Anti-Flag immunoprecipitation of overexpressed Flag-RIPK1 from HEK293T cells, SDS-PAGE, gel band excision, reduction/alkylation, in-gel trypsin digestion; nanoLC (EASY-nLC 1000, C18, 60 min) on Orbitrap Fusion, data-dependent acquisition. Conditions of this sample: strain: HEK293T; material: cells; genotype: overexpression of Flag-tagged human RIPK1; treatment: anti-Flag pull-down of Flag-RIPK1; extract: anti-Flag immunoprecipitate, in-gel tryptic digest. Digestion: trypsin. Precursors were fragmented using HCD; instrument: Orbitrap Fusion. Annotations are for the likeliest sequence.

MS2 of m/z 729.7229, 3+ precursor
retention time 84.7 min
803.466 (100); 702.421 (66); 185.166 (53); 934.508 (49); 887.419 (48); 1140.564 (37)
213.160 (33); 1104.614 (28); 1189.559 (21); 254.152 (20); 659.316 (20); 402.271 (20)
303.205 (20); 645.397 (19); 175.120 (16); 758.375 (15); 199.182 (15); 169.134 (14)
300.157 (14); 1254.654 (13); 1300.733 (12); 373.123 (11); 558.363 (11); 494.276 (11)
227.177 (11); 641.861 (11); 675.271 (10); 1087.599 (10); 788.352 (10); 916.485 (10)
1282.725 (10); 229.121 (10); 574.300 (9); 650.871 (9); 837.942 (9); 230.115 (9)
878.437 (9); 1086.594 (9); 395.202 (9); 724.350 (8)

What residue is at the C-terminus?
K, lysine.

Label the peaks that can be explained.
y3: 303.205
y4: 402.271
y6: 558.363
y7: 645.397
y8: 702.421
y9: 803.466
y10: 934.508
y12: 1104.614
y14: 1300.733
y14++: 650.871
b2: 213.160
b6: 659.316
b7: 758.375
b8: 887.419
b11: 1140.564
y10-H2O: 916.485
y12-H2O: 1086.594
y12-NH3: 1087.599
y14-H2O: 1282.725
y14-H2O++: 641.861
a2: 185.166
int. EV: 229.121
int. PVG: 254.152

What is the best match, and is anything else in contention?
1) VIMGEEVEPVGLMTGSGVVGVK (confidence 99%)

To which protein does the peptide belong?
Multifunctional protein CAD (CAD, P27708), residues 1241 to 1262.

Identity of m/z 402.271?
The peak at m/z 402.271 is the ion y4, which here means the last 4 residues (VGVK), charge 1+.

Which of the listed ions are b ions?
b2, b6, b7, b8 and b11.